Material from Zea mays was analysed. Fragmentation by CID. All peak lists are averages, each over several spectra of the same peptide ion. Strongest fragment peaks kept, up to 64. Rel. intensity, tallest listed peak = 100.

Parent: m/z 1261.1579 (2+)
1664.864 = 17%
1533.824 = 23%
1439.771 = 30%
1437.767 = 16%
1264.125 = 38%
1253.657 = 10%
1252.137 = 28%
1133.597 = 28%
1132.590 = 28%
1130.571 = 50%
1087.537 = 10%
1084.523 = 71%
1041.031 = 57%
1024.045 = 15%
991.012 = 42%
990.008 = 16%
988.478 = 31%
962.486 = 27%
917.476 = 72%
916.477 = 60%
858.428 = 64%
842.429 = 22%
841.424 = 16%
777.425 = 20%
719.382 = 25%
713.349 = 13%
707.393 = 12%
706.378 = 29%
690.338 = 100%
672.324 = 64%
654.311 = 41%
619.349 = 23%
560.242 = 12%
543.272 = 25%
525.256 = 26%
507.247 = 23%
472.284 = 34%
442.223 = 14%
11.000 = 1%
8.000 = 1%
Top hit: EQALTFPAPEPPLPAGGAASFPSLR
Estimated probability: 99%
Next best: n/a
PTMs: none; Calculated monoisotopic mass: 2520.3013 Da; Matched intensity: 59%; Backbone bonds with an ion: 12 of 24; Stretches of unproven order: E1-Q2, A3-L4, P7-A8, P9-E10, P11-L13, P14-A15, G16-A18, P22-R25
Fragment annotation:
690.338,b6+
1084.523,b10+
672.324,b6-H2O+
858.428,b8+
916.477,y19++
1130.571,y12+
472.284,y4+
706.378,y6+
1132.590,y23++
1252.137,precursor-H2O++
962.486,y10+
525.256,b5-H2O+
543.272,b5+
719.382,y15++
619.349,y5+
777.425,y7+
1437.767,y15+
990.008,y20++
442.223,b4+
707.393,y6+ isotope